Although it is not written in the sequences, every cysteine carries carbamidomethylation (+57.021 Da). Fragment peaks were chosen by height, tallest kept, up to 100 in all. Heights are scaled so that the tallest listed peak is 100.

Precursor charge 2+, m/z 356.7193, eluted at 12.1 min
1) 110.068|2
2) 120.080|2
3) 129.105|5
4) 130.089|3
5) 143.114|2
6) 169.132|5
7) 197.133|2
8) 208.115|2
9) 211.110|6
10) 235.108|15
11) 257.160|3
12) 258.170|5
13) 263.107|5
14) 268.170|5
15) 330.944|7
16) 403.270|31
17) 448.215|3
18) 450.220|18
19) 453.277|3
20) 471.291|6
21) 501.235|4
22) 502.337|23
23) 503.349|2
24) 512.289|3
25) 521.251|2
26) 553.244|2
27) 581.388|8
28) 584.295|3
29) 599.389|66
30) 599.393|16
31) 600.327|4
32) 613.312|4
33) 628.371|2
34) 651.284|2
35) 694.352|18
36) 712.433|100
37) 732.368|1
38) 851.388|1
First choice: (+42.01)-APVAGKK
P(correct): 0.99
Formula: C32H57N9O9 | Monoisotopic mass: 711.4279 Da | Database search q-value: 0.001 | Precursor neutral mass: 711.424 Da | Order not shown by the fragments: A4-K7
Peak labels:
403.27  y4
502.34  y5
599.39  y6
211.11  b2
129.11  y1-H2O
130.09  y1-NH3
712.43  parent
257.16  int. AGK
268.17  int. PVA
453.28  int. PVAGK

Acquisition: Enzyme: trypsin.